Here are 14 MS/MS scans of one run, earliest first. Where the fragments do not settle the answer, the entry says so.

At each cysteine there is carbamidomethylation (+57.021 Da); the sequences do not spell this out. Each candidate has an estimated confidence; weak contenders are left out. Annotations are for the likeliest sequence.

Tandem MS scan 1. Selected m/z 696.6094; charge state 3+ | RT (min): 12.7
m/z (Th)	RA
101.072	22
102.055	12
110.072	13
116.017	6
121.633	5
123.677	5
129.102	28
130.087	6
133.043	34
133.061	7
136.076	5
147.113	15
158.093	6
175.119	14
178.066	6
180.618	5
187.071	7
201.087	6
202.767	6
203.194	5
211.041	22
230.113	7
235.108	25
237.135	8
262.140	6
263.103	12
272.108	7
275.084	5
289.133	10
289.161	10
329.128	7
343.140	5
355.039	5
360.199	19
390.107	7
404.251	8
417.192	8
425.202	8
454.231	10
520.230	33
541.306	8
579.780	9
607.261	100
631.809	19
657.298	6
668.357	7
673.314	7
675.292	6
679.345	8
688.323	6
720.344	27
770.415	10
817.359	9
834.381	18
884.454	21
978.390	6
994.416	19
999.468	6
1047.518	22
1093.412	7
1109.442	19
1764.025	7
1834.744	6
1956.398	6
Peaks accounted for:
ion	m/z
y1 +R	175.119
y2 +N	289.161
y3 +A	360.199
y4 +C	520.230
y5 +S	607.261
y6 +L	720.344
y7 +N	834.381
y8 +C	994.416
y9 +D	1109.442
b2 +CK	289.133
b3 +Q	417.192
b8	978.390
b9 +D	1093.412
y1-NH3	158.093
y7-NH3	817.359
b2-NH3	272.108
a1	133.043
internal GE	187.071
internal QT	230.113
internal DCN	390.107
imm. Q	101.072
imm. E	102.055
Proposed peptide: CKQTCNGEDCNLSCANR with an M+1 precursor
Certainty: good
Close rivals: CKQTCN[+0.9840]GEDCNLSCANR, speculative
Elemental formula: C76H127N29O32S4
Calculated monoisotopic mass: 2085.8085 Da
Residues whose order the peaks leave open: C1-K2, T4-E8

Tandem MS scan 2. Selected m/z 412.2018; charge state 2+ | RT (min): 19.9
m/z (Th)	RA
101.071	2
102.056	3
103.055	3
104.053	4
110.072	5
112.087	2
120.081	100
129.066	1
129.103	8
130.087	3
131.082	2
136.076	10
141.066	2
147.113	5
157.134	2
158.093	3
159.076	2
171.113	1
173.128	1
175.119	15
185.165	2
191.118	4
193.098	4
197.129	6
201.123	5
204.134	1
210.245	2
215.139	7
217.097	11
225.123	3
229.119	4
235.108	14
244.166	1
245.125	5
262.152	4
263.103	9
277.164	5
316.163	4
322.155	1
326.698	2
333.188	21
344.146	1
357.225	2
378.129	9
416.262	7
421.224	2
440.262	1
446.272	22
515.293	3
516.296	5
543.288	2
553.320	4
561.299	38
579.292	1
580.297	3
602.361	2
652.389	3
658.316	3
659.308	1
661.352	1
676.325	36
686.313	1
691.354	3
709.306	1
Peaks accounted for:
ion	m/z
y1 +R	175.119
y2 +S	262.152
y3 +A	333.188
y4 +I	446.272
y5 +D	561.299
y6 +D	676.325
b2 +FD	263.103
b3 +D	378.129
y1-NH3	158.093
y2-NH3	245.125
y3-NH3	316.163
y5-H2O	543.288
y6-H2O	658.316
a2	235.108
internal AS-CO	131.082
internal AS-H2O	141.066
internal AS	159.076
internal DI-CO	201.123
internal DI	229.119
internal DDI	344.146
imm. R-NH3	112.087
imm. F	120.081
Proposed peptide: FDDIASR
Certainty: firm
Elemental formula: C35H54N10O13
Calculated monoisotopic mass: 822.3872 Da
Cleavage: one end was not made by the enzyme
Residues whose order the peaks leave open: none

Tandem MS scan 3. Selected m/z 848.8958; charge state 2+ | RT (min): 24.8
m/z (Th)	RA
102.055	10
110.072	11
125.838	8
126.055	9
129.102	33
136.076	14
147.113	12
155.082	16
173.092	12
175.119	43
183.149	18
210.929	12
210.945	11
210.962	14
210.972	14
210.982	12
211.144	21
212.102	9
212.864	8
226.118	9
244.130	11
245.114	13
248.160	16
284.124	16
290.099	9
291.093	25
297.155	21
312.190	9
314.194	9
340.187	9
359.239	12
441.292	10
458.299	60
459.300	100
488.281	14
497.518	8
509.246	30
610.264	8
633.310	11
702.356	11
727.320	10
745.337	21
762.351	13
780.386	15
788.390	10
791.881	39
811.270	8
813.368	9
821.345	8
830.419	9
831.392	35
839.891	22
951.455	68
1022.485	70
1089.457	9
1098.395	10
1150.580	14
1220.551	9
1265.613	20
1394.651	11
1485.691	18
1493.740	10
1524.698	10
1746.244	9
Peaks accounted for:
ion	m/z
y1 +R	175.119
y3 +AL	359.239
y4 +E	488.281
y6 +YE	780.386
y8 +GN	951.455
y9 +A	1022.485
y10 +K	1150.580
y11 +D	1265.613
y11 2+	633.310
y12 +E	1394.651
y13 2+ +E	762.351
b2 +AT	173.092
b7	745.337
b2-H2O	155.082
b3-H2O	284.124
b7-H2O	727.320
prec-NH3 2+	839.891
imm. E	102.055
imm. Y	136.076
Proposed peptide: ATEEDKAGNYEEALR with an M+1 precursor
Certainty: firm
Elemental formula: C70H110N20O29
Calculated monoisotopic mass: 1694.7748 Da
Residues whose order the peaks leave open: A1-T2, G8-N9, Y10-E11, A13-L14

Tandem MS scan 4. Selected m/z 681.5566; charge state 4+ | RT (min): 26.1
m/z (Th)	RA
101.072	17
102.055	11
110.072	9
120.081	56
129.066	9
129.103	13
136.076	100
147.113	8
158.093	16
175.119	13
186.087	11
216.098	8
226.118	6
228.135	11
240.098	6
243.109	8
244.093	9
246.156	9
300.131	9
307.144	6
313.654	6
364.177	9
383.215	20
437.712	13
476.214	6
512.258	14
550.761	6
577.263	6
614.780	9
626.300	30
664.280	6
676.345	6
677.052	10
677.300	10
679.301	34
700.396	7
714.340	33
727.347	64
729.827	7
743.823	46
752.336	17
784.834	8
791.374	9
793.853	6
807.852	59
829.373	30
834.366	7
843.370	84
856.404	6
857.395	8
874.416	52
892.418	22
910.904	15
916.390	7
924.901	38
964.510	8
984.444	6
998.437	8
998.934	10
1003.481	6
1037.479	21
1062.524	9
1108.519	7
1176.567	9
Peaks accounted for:
ion	m/z
y1 +R	175.119
y2 +A	246.156
y3 +H	383.215
y4 +E	512.258
y5 +N	626.300
y5 2+	313.654
y6 +T	727.347
y6 2+	364.177
y7 +F	874.416
y7 2+	437.712
y8 +Y	1037.479
y9 +A	1108.519
b6	714.340
b10 2+	614.780
b11 2+ +E	679.301
b12 2+ +E	743.823
b13 2+ +Q	807.852
b14 2+ +A	843.370
b15 2+ +Y	924.901
b16 2+ +F	998.437
y1-NH3	158.093
y7-H2O	856.404
y7-NH3	857.395
b14-H2O 2+	834.366
b15-NH3 2+	916.390
prec-NH3 4+	677.052
internal TN	216.098
internal NE	244.093
imm. Q	101.072
imm. E	102.055
imm. H	110.072
imm. F	120.081
imm. Y	136.076
prec-NH3 4+ isotope	677.300
b16 2+ isotope	998.934
Proposed peptide: AREELDNRDEEEQAYFTNEHAR with an M+1 precursor
Certainty: firm
Elemental formula: C112H168N36O44
Calculated monoisotopic mass: 2721.2015 Da
Residues whose order the peaks leave open: A1-D6, N7-E10

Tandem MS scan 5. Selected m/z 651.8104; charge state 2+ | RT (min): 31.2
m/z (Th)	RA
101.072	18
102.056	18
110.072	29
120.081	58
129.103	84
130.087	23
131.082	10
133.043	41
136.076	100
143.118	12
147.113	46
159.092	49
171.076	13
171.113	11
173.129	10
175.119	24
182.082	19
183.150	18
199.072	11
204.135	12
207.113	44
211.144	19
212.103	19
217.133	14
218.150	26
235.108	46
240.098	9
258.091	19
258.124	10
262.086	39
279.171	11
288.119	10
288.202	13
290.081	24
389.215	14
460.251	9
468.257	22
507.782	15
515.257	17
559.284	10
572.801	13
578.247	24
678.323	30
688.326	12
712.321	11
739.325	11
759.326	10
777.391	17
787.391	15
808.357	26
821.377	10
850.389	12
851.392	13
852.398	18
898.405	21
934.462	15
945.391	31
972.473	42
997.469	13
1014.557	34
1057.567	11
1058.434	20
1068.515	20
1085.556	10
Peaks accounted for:
ion	m/z
y1 +K	147.113
y2 +G	204.135
y4 +NA	389.215
y5 +A	460.251
y7 +SM	678.323
y8 +V	777.391
y10 +GY	997.469
y11 +A	1068.515
b2 +YA	235.108
y1-H2O	129.103
y1-NH3	130.087
a2	207.113
imm. Y	136.076
Proposed peptide: YAAGYVSMANAGK
Certainty: firm
Elemental formula: C57H87N15O18S
Calculated monoisotopic mass: 1301.6074 Da
Cleavage: one end was not made by the enzyme
Residues whose order the peaks leave open: Y1-A2, G4-Y5, S7-M8, N10-A11

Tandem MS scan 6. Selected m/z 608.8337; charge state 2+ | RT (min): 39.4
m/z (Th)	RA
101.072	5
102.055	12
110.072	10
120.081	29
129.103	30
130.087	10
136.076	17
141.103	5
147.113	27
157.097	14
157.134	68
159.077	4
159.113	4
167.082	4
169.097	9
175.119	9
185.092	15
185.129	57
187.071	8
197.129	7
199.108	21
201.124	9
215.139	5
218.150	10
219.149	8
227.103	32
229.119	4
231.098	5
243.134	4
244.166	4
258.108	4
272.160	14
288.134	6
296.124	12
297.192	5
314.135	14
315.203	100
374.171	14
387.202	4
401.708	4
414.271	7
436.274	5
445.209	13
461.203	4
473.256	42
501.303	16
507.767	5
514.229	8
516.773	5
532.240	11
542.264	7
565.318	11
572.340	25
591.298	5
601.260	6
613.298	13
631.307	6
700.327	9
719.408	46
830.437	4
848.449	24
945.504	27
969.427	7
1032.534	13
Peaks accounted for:
ion	m/z
y1 +K	147.113
y2 +A	218.150
y3 +P	315.203
y4 +V	414.271
y5 +S	501.303
y6 +A	572.340
y7 +F	719.408
y8 +E	848.449
y9 +P	945.504
y9 2+	473.256
y10 +S	1032.534
y10 2+	516.773
b2 +AL	185.129
b3 +S	272.160
y1-H2O	129.103
y1-NH3	130.087
y2-NH3	201.124
y3-H2O	297.192
y8-H2O	830.437
y10-H2O 2+	507.767
a2	157.134
a3	244.166
internal PA-CO	141.103
internal SP-CO	157.097
internal AS	159.077
internal SP-H2O	167.082
internal PA	169.097
internal SP	185.092
internal VP	197.129
internal PE-CO	199.108
internal PE	227.103
internal SPE-H2O	296.124
internal SPE	314.135
internal PEF	374.171
internal PEFA	445.209
internal SPEF	461.203
internal PEFAS	532.240
internal PEFASV	631.307
imm. E	102.055
imm. F	120.081
Proposed peptide: ALSPEFASVPAK
Certainty: firm
Elemental formula: C56H89N13O17
Calculated monoisotopic mass: 1215.6499 Da
Cleavage: one end was not made by the enzyme
Residues whose order the peaks leave open: A1-L2

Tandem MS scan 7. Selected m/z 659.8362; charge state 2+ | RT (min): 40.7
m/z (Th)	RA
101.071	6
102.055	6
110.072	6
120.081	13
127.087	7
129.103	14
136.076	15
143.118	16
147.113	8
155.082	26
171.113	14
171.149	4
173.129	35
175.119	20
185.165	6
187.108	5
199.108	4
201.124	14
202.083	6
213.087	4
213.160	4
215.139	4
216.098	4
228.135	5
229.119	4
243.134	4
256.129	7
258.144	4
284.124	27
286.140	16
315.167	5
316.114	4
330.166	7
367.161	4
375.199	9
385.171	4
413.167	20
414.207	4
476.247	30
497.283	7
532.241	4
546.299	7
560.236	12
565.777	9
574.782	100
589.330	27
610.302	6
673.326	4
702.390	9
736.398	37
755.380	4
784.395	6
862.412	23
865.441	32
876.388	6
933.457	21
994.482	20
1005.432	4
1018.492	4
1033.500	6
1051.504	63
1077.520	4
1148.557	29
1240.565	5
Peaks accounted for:
ion	m/z
y1 +R	175.119
y5	546.299
y7 +GV	702.390
y8 +C	862.412
y9 +A	933.457
b3 +GDL	286.140
a3	258.144
Proposed peptide: GDLVACGVLSGNR with an M+1 precursor
Certainty: good
Elemental formula: C53H92N18O19S
Calculated monoisotopic mass: 1316.6507 Da
Residues whose order the peaks leave open: G1-L3, G7-V8, L9-N12

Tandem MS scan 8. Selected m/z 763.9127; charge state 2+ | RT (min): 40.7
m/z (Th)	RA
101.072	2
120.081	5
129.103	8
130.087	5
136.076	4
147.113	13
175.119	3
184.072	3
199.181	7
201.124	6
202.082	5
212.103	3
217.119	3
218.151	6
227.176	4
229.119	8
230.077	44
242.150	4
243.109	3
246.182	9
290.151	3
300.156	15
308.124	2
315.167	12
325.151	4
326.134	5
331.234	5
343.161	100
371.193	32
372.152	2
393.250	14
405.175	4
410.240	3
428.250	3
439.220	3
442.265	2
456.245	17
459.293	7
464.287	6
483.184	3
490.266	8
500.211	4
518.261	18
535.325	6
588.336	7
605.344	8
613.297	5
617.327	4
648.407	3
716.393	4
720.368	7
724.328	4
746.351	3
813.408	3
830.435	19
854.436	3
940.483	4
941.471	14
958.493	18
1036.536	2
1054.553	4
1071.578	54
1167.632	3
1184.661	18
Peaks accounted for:
ion	m/z
y1 +K	147.113
y2 +A	218.151
y3 +L	331.234
y4 +Q	459.293
y5 +E	588.336
y6 +Q	716.393
y7 +N	830.435
y8 +Q	958.493
y9 +L	1071.578
y10 +I	1184.661
b2 +ND	230.077
b3 +L	343.161
b4 +I	456.245
y1-H2O	129.103
y1-NH3	130.087
y2-NH3	201.124
y4-NH3	442.265
y7-NH3	813.408
y8-H2O	940.483
y8-NH3	941.471
y9-NH3	1054.553
y10-NH3	1167.632
b3-H2O	325.151
b3-NH3	326.134
b4-NH3	439.220
a2	202.082
a3	315.167
a4	428.250
internal LI-CO	199.181
internal LI	227.176
internal DL	229.119
internal LQ	242.150
internal QN	243.109
internal EQL	371.193
internal NQE	372.152
internal QNQE	500.211
imm. Q	101.072
Proposed peptide: NDLILQNQEQLAK
Certainty: firm
Elemental formula: C65H111N19O23
Calculated monoisotopic mass: 1525.8100 Da
Cleavage: one end was not made by the enzyme
Residues whose order the peaks leave open: N1-D2

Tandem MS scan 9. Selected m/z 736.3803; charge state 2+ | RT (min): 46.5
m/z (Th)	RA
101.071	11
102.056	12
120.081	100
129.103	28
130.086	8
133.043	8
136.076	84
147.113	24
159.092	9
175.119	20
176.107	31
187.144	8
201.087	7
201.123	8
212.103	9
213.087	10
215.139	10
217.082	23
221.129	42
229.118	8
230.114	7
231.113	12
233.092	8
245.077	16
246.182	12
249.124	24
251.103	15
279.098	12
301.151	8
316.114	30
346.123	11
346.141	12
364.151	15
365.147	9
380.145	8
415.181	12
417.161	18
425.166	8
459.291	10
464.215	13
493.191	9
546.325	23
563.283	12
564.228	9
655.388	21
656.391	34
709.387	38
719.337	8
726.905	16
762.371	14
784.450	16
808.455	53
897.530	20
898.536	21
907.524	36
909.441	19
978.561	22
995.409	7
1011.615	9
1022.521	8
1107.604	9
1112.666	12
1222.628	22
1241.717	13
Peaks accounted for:
ion	m/z
y1 +K	147.113
y2 +V	246.182
y4 +NV	459.291
y5 +S	546.325
y6 +Y	709.387
y7 +V	808.455
y8 +V	907.524
y9 +A	978.561
y10 +E	1107.604
y11 +D	1222.628
b2 +FT	249.124
b3 +D	364.151
b4 +E	493.191
b5 +A	564.228
b7 +VV	762.371
y1-H2O	129.103
y1-NH3	130.086
b2-H2O	231.113
b3-H2O	346.141
a2	221.129
internal EA	201.087
internal TD	217.082
internal YS-H2O	233.092
internal DE	245.077
internal YS	251.103
internal SNV	301.151
internal DEA	316.114
internal TDE	346.123
internal YSN	365.147
internal DEAV	415.181
internal TDEA	417.161
internal VYSN	464.215
imm. E	102.056
imm. F	120.081
imm. Y	136.076
Proposed peptide: FTDEAVVYSNVVK with an M+1 precursor
Certainty: firm
Elemental formula: C67H103N15O22
Calculated monoisotopic mass: 1469.7402 Da
Residues whose order the peaks leave open: F1-T2, N10-V11

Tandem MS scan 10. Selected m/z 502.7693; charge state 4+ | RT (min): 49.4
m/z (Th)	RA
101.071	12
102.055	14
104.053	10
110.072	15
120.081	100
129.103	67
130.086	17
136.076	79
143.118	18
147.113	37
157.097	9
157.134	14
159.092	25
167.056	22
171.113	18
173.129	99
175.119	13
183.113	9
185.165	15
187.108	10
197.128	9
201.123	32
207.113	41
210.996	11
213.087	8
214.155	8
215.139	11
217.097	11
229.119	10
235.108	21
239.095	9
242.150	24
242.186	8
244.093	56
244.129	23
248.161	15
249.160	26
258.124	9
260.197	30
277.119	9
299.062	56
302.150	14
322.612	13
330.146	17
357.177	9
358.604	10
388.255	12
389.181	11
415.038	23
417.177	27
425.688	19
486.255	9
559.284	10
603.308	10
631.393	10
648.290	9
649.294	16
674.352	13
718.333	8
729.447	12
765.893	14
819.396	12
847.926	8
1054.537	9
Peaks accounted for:
ion	m/z
y1 +K	147.113
y2 +T	248.161
y13 2+	765.893
b2 +SI	201.123
y1-H2O	129.103
y1-NH3	130.086
y5-H2O	603.308
b2-H2O	183.113
a2	173.129
imm. E	102.055
imm. M	104.053
imm. H	110.072
imm. Y	136.076
Proposed peptide: SILYDDTTIHKVEMITK with an M+1 precursor
Certainty: good
Elemental formula: C89H147N21O29S
Calculated monoisotopic mass: 2006.0394 Da
Residues whose order the peaks leave open: S1-I2, L3-Y4, D5-I15

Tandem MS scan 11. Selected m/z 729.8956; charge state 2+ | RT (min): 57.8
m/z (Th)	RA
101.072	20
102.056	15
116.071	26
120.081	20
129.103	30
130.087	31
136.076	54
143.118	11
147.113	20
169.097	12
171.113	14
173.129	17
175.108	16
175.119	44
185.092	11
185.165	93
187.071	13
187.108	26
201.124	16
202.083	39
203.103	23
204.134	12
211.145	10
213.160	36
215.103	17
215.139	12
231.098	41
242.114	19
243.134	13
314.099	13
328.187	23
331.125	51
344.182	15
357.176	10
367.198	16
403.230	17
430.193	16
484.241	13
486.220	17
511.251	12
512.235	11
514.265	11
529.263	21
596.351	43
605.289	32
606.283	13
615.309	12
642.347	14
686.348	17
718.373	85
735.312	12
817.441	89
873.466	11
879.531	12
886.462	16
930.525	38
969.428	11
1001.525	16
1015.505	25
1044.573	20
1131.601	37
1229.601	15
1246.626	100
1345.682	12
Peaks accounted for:
ion	m/z
y1 +R	175.119
y3 +LD	403.230
y5 +SD	605.289
y6 +L	718.373
y7 +V	817.441
y8 +L	930.525
y9 +N	1044.573
y10 +S	1131.601
y11 +D	1246.626
b2 +IV	213.160
b3 +D	328.187
b5 +SN	529.263
b6 +L	642.347
y11-NH3	1229.601
y11-NH3 2+	615.309
b5-H2O	511.251
b5-NH3	512.235
a2	185.165
internal LS-CO	173.129
internal VD-CO	187.108
internal LS	201.124
internal SN	202.083
internal VD	215.103
internal DSNL	430.193
Proposed peptide: IVDSNLVLSDLDR
Certainty: firm
Elemental formula: C62H107N17O23
Calculated monoisotopic mass: 1457.7726 Da
Cleavage: one end was not made by the enzyme
Residues whose order the peaks leave open: I1-V2, S9-D10, L11-D12

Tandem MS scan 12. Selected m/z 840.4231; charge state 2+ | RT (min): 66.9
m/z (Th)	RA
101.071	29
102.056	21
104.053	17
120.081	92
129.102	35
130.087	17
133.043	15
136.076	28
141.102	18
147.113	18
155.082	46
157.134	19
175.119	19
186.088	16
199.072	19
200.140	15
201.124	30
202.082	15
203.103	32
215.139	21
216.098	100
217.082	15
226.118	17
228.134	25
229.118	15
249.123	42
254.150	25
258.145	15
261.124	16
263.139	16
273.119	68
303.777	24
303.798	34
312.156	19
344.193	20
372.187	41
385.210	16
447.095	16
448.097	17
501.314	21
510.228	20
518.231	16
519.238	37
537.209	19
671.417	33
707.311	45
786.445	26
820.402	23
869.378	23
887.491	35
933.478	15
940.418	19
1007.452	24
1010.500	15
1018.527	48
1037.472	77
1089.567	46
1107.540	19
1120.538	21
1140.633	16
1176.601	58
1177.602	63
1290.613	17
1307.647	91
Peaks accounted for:
ion	m/z
y1 +R	175.119
y5	501.314
y7 +AV	671.417
y8 +D	786.445
y9 +T	887.491
y10 +M	1018.527
y11 +A	1089.567
y12 +S	1176.601
y13 +M	1307.647
b2 +NT	216.098
b3 +G	273.119
b4 +V	372.187
y8-NH3 2+	385.210
y13-NH3	1290.613
b2-NH3	199.072
a4	344.193
internal VAG	228.134
internal TGV	258.145
imm. M	104.053
y12 isotope	1177.602
Proposed peptide: NTGVMSAMTDAVAGVVR with an M+1 precursor
Certainty: firm
Elemental formula: C68H119N21O24S2
Calculated monoisotopic mass: 1677.8178 Da
Residues whose order the peaks leave open: N1-T2, A11-V12, A13-V16

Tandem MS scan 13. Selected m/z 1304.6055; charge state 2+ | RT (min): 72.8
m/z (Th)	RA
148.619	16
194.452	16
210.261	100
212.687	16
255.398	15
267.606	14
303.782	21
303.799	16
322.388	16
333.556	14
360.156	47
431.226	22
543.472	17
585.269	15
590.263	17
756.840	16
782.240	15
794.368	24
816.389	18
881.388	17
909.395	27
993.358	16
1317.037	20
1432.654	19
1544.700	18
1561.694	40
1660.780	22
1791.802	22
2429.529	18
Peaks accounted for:
ion	m/z
y6	794.368
y7 +D	909.395
y12	1432.654
y13 +E	1561.694
y14 +V	1660.780
y15 +M	1791.802
b8	816.389
y13-NH3	1544.700
b6-NH3	585.269
internal PFD	360.156
internal PFDVM	590.263
Proposed peptide: SVGNPFDVMVEQGPQIDQEQFDK with an M+1 precursor
Certainty: good
Elemental formula: C113H171N29O40S
Calculated monoisotopic mass: 2606.1959 Da
Residues whose order the peaks leave open: S1-V8, Q12-I16, Q18-K23

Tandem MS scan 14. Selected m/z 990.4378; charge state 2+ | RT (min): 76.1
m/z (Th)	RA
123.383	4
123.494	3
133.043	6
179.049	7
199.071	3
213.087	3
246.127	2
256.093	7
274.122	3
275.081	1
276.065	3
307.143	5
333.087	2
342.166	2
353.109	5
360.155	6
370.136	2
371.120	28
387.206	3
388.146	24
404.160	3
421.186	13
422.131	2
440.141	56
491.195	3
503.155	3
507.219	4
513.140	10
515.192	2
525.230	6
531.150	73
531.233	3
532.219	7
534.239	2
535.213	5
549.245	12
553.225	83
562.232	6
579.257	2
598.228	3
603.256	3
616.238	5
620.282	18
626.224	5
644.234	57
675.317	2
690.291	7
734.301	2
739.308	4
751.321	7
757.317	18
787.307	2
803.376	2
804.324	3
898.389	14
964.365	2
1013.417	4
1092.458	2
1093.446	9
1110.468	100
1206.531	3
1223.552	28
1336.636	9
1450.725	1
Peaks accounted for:
ion	m/z
y2 +CK	307.143
y3 +N	421.186
y4 +Q	549.245
y5 +A	620.282
y6 +M	751.321
y7 +F	898.389
y8 +D	1013.417
y9 +P	1110.468
y10 +L	1223.552
y11 +L	1336.636
b2 +TN[-17.0265]	199.071
b3 +G	256.093
b4 +D	371.120
b5 +C	531.150
b6 +L	644.234
b7 +L	757.317
y3-NH3	404.160
y4-H2O	531.233
y4-NH3	532.219
y5-NH3	603.256
y6-NH3	734.301
y9-H2O	1092.458
y9-NH3	1093.446
y10-NH3	1206.531
b4-H2O	353.109
b5-H2O	513.140
b6-H2O	626.224
b7-H2O	739.308
a5	503.155
a6	616.238
internal PD	213.087
internal CL-CO	246.127
internal CL	274.122
internal NC	275.081
internal DC	276.065
internal GDC	333.087
internal PDF	360.155
internal CLL	387.206
internal PDFM	491.195
internal PDFMA	562.232
internal PDFMAQ	690.291
imm. C(cam)	133.043
Proposed peptide: TN[-17.0265]GDCLLLPDFMAQNCK
Certainty: fair

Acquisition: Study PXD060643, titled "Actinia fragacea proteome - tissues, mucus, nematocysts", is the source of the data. The sample was sourced from Actinia fragacea. The sample: extract: SDT buffer protein extract, trypsin digest. Proteins were proteolysed with trypsin. Run on Q Exactive HF, fragmented with HCD.